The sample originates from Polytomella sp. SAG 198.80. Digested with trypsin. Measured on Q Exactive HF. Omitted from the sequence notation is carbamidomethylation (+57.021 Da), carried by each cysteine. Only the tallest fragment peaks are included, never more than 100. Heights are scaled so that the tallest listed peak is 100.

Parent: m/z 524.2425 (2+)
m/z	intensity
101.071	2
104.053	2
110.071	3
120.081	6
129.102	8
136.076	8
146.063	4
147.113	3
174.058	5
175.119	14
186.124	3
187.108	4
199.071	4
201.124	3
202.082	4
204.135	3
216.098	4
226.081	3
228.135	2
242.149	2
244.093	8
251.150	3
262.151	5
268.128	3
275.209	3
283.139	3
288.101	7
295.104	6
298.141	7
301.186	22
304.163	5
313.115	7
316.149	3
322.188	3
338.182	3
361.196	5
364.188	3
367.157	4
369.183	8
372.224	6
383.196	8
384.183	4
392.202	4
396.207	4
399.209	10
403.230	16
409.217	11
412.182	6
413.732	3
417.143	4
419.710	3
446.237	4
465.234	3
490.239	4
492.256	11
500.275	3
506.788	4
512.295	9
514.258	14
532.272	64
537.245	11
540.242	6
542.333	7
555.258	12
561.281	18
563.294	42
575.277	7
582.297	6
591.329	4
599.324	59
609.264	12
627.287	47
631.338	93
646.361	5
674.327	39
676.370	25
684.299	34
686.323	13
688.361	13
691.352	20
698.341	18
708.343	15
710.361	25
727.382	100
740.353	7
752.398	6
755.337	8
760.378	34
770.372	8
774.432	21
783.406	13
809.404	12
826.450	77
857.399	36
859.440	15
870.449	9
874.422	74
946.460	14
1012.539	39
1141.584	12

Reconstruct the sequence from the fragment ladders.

The precursor, m/z 524.2425 with charge state 2+, has neutral mass 1046.470 Da.

y series (read from the C-terminus; start 19.018, water plus a proton):
y1 175.119: +156.101 = R
y2 304.163: +129.044 = E
y3 403.230: +99.067 = V
y4 532.272: +129.042 = E
y5 631.338: +99.066 = V
y6 760.378: +129.040 = E
y7 874.422: +114.044 = N
Delta (MH+ - last y): 173.06 = M with the terminal +42.01

Here is the b series, read from the N-terminus and starting from a proton (1.007):
b1 174.058: +173.051 = M with the terminal +42.01
b2 288.101: +114.043 = N
b3 417.143: +129.042 = E

For the matched peptide, [Acetyl]-MNEVEVER, the calculated mass is 1046.470 Da.

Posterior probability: 0.99
Peak annotations: y_1 +R = 175.119, y_2 +E = 304.163, y_3 +V = 403.230, y_4 +E = 532.272, y_5 +V = 631.338, y_6 +E = 760.378, y_7 +N = 874.422, b_1 +[Acetyl]-M = 174.058, b_2 +N = 288.101, b_3 +E = 417.143, y_4-H2O = 514.258, y_7-NH3 = 857.399, a_1 = 146.063, Imm-M = 104.053
Looks chimeric with: QSNVESVVQSLHSR/3 at m/z 523.94, with b_2 = 216.098, y_2 = 262.151, y_3 = 399.209, y_4 = 512.295, y_5 = 599.324, y_6 = 727.382, y_7 = 826.450